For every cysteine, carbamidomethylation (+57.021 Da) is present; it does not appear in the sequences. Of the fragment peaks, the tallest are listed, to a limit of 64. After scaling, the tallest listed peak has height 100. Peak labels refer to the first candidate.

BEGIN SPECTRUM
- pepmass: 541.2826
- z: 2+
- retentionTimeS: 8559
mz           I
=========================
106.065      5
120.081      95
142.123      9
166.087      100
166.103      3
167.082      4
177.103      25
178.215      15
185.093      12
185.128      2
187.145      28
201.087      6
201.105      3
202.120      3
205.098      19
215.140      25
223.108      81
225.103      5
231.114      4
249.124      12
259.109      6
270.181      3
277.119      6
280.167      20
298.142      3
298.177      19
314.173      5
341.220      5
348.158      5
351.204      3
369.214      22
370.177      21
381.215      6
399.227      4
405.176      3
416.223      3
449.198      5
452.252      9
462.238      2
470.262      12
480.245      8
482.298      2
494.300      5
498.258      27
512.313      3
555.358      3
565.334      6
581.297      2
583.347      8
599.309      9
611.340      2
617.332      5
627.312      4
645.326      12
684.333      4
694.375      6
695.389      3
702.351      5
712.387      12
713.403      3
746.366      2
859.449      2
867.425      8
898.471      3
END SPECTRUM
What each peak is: 120.08 is imm. F; 166.09 is y1; 167.08 is internal PS-H2O; 185.09 is internal PS; 185.13 is internal LA; 187.15 is a2; 201.09 is internal AE; 205.10 is y2-H2O; 215.14 is b2; 223.11 is y2; 249.12 is internal EF-CO; 259.11 is internal EF-H2O; 277.12 is internal EF; 280.17 is internal PSL-H2O; 298.18 is internal PSL; 314.17 is internal LAE; 348.16 is internal AEF; 369.21 is internal PSLA; 370.18 is y3; 381.22 is b4-H2O; 399.23 is b4; 405.18 is internal AEFG; 494.30 is b5-H2O; 498.26 is internal PSLAE; 512.31 is b5; 565.33 is b6-H2O; 583.35 is b6; 645.33 is internal PSLAEF; 694.38 is b7-H2O; 712.39 is b7; 859.45 is b8; 867.43 is y8; 898.47 is b9-H2O
Assignment: ITPSLAEFGF, very strong
Formula: C52H76N10O15 | Precursor mass error: +1.4 ppm | Explained intensity: 78% | Bond coverage: 7 of 9 | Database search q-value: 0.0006 | Cleavage: one end was not made by the enzyme | Residues whose order the peaks leave open: I1-T2, P3-S4

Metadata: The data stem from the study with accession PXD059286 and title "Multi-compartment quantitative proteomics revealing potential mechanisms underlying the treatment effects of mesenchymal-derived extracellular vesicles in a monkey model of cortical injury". Species: Macaca mulatta. Aged female rhesus monkeys received a cortical injury to the hand area of primary motor cortex and were given intravenous vehicle (PBS) or mesenchymal stromal cell-derived extracellular vesicles; brain tissue, CSF and plasma proteomes were profiled over time. These runs are depleted plasma collected 14 days after injury, before the second infusion, from six monkeys. Sample conditions: material: depleted plasma; health: cortical injury of primary motor cortex; time: 14 days after injury (before second infusion). Digestion of the proteins employed trypsin. Fragment spectra were generated by HCD and measured on Orbitrap Fusion Lumos.